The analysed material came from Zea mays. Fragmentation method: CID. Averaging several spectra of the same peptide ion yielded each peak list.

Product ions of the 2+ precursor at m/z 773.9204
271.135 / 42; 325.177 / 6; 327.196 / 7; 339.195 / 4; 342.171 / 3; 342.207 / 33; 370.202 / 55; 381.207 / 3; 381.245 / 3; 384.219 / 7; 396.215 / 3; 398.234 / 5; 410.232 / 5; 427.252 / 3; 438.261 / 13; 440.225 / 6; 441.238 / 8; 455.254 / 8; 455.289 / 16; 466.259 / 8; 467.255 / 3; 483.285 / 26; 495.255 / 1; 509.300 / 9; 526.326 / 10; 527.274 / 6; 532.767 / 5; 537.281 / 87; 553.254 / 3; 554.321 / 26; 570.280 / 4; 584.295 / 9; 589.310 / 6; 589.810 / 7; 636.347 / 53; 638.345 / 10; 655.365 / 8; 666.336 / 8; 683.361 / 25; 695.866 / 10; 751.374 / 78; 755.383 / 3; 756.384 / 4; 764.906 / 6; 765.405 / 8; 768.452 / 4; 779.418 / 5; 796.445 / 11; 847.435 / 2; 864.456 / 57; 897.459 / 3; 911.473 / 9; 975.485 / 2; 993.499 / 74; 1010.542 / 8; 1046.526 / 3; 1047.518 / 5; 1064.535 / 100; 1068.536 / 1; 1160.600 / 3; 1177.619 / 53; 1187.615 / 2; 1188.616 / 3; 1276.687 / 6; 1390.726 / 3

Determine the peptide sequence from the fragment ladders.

With m/z 773.9204 and charge 2+, the precursor has a neutral mass of 1545.826 Da.

The y ions, taken from the C-terminus, build up from water plus a proton (19.018):
y? 440.225: +421.207 = a gap, left open
y? 537.281: +97.056 = P
y? 636.347: +99.066 = V
y? 751.374: +115.027 = D
y? 864.456: +113.082 = L/I
y? 993.499: +129.043 = E
y? 1064.535: +71.036 = A
y? 1177.619: +113.084 = L/I
y? 1276.687: +99.068 = V
y? 1390.726: +114.039 = N
Beyond the last y ion, up to the whole peptide (MH+): 156.11 = maybe R, or G + V; order not shown

b ladder (N-terminus first), start = proton (1.007):
b? 271.135: +270.128 = maybe N + R; order not shown
b? 370.202: +99.067 = V
b? 483.285: +113.083 = L/I
b? 554.321: +71.036 = A
b? 683.361: +129.040 = E
b? 796.445: +113.084 = L/I
b? 911.473: +115.028 = D
b? 1010.542: +99.069 = V

Combined: (156.11 Da)NVLAELDVP(421.207 Da). These steps give only the mass of each gap. L is written for L/I.

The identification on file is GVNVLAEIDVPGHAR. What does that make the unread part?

GV weighs 156.090, for the gap of 156.11.
GHAR weighs 421.219, for the gap of 421.207.
Its calculated mass is 1545.826 Da, and the precursor gives 1545.826.

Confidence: 0.99
Fragment matches: 440.225 is y4, 537.281 is y5, 636.347 is y6, 751.374 is y7, 864.456 is y8, 993.499 is y9, 1064.535 is y10, 532.767 is y10++, 1177.619 is y11, 589.310 is y11++, 1276.687 is y12, 1390.726 is y13, 695.866 is y13++, 271.135 is b3, 370.202 is b4, 483.285 is b5, 554.321 is b6, 683.361 is b7, 796.445 is b8, 911.473 is b9, 1010.542 is b10, 847.435 is y8-NH3, 975.485 is y9-H2O, 1046.526 is y10-H2O, 1047.518 is y10-NH3, 1160.600 is y11-NH3, 466.259 is b5-NH3, 666.336 is b7-NH3, 779.418 is b8-NH3, 342.207 is a4, 455.289 is a5, 526.326 is a6, 655.365 is a7, 768.452 is a8, 764.906 is parent-H2O++, 765.405 is parent-NH3++, 327.196 is NVL internal, 398.234 is NVLA internal, 427.252 is LAEI internal, 467.255 is b5-NH3 iso1, 589.810 is y11++ iso1